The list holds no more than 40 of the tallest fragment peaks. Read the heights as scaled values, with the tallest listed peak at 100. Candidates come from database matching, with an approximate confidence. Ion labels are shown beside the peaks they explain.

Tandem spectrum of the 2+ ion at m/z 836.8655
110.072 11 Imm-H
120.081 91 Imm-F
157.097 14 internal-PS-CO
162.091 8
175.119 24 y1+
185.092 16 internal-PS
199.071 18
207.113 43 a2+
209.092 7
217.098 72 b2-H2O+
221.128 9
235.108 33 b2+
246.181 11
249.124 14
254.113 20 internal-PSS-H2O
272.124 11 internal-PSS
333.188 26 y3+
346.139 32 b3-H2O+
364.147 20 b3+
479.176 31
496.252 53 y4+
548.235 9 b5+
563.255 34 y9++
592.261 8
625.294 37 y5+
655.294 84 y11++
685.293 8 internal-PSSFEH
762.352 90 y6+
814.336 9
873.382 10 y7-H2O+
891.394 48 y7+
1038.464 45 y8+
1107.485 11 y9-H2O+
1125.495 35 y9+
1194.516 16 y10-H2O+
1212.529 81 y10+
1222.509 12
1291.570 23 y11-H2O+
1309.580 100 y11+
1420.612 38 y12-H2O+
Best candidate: FSEPSSFEHEYGTR (0.99)
Calculated monoisotopic mass: 1671.7165 Da
Explained intensity: 90%
Cleavages seen: 11 of 13

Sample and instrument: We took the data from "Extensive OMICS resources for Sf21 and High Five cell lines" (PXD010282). Species in the dataset: Spodoptera frugiperda and Trichoplusia ni. Sample conditions: strain: Sf21; material: cells; extract: tryptic peptides, high pH reversed-phase prefractionated; method: MaxQuant Andromeda peak list, HCD FTMS. Protein digestion was performed with trypsin. Processing: isotope clusters collapsed and converted to charge 1; other peaks left as measured.